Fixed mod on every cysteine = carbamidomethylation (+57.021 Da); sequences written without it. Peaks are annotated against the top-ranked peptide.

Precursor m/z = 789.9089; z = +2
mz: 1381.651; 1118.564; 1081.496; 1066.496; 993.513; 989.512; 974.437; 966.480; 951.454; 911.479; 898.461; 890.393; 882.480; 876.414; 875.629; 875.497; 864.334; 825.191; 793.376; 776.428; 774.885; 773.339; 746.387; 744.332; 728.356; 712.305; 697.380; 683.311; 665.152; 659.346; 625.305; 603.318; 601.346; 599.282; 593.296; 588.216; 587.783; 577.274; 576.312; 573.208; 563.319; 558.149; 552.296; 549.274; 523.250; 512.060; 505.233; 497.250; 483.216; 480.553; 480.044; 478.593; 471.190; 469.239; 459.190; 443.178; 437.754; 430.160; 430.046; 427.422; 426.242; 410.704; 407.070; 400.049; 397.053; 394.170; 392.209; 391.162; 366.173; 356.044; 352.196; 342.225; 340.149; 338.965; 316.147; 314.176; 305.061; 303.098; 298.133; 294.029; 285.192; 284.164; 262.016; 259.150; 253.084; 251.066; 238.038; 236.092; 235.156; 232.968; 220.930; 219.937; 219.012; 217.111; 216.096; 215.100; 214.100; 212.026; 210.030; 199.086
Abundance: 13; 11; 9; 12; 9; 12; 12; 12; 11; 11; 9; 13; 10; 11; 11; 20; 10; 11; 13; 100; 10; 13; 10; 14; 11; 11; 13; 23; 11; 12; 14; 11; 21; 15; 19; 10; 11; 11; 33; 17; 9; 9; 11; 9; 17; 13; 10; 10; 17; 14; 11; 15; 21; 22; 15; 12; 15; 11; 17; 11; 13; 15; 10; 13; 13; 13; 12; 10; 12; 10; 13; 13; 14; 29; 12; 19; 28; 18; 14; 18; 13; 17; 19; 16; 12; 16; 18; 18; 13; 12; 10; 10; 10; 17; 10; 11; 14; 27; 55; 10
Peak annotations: 776.43 = y7 | 576.31 = y5 | 875.50 = y8 | 314.18 = b3
ID: VVDFDQVSLSSLNR - 0.90
PTMs: none
Molecular formula: C68H111N19O24
Mass error: -1.1 ppm
Explained intensity: 11%
Source protein: tRNA threonylcarbamoyladenosine dehydratase 2 (TCD2, P36101)
Location: 115-128

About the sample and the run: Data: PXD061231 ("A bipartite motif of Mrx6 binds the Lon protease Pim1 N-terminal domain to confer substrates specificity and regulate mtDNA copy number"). The sample was obtained from Saccharomyces cerevisiae. Enzyme used for proteolysis: trypsin. The data come from impact II. Processing: isotope clusters collapsed and converted to charge 1; other peaks left as measured.